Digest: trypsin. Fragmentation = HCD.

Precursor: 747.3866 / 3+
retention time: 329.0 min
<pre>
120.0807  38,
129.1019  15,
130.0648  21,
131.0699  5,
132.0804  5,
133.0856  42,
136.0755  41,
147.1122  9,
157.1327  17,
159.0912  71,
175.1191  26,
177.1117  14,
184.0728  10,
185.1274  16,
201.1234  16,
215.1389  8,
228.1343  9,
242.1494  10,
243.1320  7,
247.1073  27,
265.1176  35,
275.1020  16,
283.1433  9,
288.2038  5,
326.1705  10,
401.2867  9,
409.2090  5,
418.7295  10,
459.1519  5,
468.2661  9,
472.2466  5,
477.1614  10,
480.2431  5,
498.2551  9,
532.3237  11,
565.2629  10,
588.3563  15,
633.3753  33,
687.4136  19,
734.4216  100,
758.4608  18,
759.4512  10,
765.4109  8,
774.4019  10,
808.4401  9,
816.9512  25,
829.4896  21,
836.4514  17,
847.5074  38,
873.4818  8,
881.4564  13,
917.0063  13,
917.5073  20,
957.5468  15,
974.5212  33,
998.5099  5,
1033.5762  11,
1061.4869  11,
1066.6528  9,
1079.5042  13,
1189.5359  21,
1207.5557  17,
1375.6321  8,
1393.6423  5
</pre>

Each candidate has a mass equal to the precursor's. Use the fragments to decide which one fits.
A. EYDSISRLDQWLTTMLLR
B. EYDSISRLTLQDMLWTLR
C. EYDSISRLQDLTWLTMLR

Choice A, EYDSISRLDQWLTTMLLR.

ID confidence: near certain
Annotated peaks: 136.0755 -> immonium Y, 159.0912 -> immonium W, 175.1191 -> y1, 201.1234 -> internal SI, 215.1389 -> internal LT, 265.1176 -> a2, 275.1020 -> b2-H2O, 288.2038 -> y2, 401.2867 -> y3, 477.1614 -> b4-H2O, 532.3237 -> y4, 633.3753 -> y5, 734.4216 -> y6, 808.4401 -> y13-NH3++, 816.9512 -> y13++, 829.4896 -> y7-H2O, 847.5074 -> y7, 873.4818 -> y14++, 917.0063 -> y15++, 917.5073 -> y15++ 13C, 974.5212 -> y16++, 1033.5762 -> y8, 1061.4869 -> b9-H2O, 1079.5042 -> b9, 1189.5359 -> b10-H2O, 1207.5557 -> b10, 1375.6321 -> b11-H2O, 1393.6423 -> b11